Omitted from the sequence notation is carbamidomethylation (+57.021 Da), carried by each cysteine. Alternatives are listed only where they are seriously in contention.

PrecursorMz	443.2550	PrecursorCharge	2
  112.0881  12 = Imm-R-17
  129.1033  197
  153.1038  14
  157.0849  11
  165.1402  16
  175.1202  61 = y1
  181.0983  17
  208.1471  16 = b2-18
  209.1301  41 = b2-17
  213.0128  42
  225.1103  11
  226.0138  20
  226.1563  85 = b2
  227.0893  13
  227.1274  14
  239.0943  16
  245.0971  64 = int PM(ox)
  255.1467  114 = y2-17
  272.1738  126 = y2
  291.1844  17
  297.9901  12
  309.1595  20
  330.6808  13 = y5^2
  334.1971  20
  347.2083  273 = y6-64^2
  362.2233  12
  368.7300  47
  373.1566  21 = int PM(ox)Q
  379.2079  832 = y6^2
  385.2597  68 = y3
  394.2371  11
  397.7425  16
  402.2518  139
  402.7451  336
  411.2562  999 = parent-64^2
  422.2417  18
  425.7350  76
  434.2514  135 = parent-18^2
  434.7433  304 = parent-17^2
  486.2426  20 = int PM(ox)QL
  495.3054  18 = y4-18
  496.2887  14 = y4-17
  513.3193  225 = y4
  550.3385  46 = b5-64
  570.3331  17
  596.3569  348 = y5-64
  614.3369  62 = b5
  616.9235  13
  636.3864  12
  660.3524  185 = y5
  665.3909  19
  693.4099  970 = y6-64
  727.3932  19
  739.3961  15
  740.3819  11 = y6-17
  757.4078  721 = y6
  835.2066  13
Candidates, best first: {"KPM(ox)QLPR": "very high"}
Mods: oxidation on M3 | Chemical formula: C38H68N12O10S | Calculated mass: 884.4902 Da | Backbone bonds with an ion: 6 of 6 | From protein: Cyclin-dependent kinase 19 (CDK19, Q9BWU1) | Position in protein: 119-125 | Order not shown by the fragments: none

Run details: Sample source (organism): Homo sapiens. The proteins underwent trypsin digestion. Fragmentation = HCD.